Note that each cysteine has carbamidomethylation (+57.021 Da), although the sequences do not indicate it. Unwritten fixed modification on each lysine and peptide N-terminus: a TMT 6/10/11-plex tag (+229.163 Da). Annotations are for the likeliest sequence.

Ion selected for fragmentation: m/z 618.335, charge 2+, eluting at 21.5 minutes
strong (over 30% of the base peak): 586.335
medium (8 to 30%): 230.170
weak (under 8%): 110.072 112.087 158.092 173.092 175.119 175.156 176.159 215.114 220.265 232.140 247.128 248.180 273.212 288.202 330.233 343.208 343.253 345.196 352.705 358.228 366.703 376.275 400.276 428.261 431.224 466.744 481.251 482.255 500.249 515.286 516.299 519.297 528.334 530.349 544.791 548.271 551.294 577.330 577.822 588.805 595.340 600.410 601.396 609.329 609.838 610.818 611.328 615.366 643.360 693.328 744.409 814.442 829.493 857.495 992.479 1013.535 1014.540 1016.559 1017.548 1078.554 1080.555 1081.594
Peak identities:
175.119: y1
232.140: y2
358.228: b1
528.334: b3
615.366: b4
744.409: b5
857.495: b6
158.092: y1-NH3
215.114: y2-NH3
428.261: y4-CH4SO
814.442: y8-CH4SO
330.233: a1
829.493: a6
586.335: precursor-CH4SO^2+
609.329: precursor-H2O^2+
112.087: imm(R-NH3)
230.170: intact tag
Possible sequences:
  QGLSELM(ox)GR - 0.90
Calculated mass: 1234.6543 Da; Explained intensity: 63%; Bonds covered: 7 of 8; Observed mass: 1234.655 Da; Order taken from the database: G2-L3

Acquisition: In terms of species, the sample is from Oceanidesulfovibrio marinus. Cells lysed by sonication in 8 M urea; reduced, alkylated, trypsin digested; TMT labelled, pooled; high-pH reverse-phase fractionation; nanoLC-MS/MS on Q Exactive Plus, NSI positive mode, data-dependent acquisition. The sample: run type: fraction series; strain: CS1; material: cells. Protease: trypsin. Fragmentation by HCD; spectra measured on Q Exactive Plus.